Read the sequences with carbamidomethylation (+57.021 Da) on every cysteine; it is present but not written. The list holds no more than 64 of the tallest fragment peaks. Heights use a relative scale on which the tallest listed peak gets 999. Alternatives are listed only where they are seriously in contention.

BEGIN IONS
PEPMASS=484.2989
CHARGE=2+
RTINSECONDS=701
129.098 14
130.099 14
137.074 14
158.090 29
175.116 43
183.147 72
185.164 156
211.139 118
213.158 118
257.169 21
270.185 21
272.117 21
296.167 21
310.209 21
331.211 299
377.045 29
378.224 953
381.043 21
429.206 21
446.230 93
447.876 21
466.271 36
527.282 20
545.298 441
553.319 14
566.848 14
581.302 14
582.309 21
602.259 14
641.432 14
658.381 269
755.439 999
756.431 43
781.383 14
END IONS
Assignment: VLPRGGRGR - 0.65
Observed mass: 966.583 Da
Interpreted peaks: 175.116 is y1+ | 658.381 is y6+ | 755.439 is y7+ | 378.224 is y7++ | 213.158 is b2+ | 310.209 is b3+ | 158.090 is y1-NH3+ | 185.164 is a2+

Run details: Sample origin: Mus musculus. Sample details: material: tandem affinity purification eluate from stable cell line lysate. Cleavage enzyme: trypsin. Acquisition was done on TripleTOF 5600.